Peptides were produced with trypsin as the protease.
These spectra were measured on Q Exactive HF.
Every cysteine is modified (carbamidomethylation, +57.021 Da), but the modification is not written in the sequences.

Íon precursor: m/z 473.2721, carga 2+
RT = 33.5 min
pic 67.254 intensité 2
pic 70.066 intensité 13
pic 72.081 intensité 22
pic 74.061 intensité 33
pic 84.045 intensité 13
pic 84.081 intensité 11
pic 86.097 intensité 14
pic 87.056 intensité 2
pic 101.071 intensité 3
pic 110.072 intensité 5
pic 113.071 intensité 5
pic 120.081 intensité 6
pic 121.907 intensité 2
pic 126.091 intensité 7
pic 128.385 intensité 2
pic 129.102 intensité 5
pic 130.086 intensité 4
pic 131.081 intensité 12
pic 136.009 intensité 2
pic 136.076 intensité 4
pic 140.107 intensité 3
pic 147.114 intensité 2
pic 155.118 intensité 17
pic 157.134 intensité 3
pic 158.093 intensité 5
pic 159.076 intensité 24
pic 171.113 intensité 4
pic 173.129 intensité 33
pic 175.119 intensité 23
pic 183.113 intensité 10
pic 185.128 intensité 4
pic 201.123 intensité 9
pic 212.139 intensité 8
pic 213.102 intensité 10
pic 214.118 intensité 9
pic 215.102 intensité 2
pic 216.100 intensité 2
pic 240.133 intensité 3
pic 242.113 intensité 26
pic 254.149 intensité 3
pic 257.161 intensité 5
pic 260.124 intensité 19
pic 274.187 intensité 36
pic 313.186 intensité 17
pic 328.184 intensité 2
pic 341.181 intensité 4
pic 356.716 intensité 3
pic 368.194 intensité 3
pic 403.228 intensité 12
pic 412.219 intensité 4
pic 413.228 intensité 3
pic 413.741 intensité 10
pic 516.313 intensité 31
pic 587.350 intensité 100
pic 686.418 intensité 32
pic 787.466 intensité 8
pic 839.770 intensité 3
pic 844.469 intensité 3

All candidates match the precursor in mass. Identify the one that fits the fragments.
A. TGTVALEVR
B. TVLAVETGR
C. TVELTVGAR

TGTVALEVR (A). Matched b and y ion counts: 9 for A, 2 for B and 2 for C.

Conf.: 99%
Assigned peaks:
| m/z | ion |
|---|---|
| 175.119 | y1 +R |
| 274.187 | y2 +V |
| 403.228 | y3 +E |
| 516.313 | y4 +L |
| 587.350 | y5 +A |
| 686.418 | y6 +V |
| 787.466 | y7 +T |
| 159.076 | b2 +TG |
| 260.124 | b3 +T |
| 158.093 | y1-NH3 |
| 257.161 | y2-NH3 |
| 413.741 | y8-H2O 2+ |
| 242.113 | b3-H2O |
| 341.181 | b4-H2O |
| 412.219 | b5-H2O |
| 74.061 | a1 |
| 131.081 | a2 |
| 157.134 | internal AL-CO |
| 171.113 | internal VA |
| 173.129 | internal TV-CO |
| 183.113 | internal TV-H2O |
| 185.128 | internal AL |
| 201.123 | internal TV |
| 72.081 | imm. V |
| 84.045 | imm. E-H2O |
| 86.097 | imm. L/I |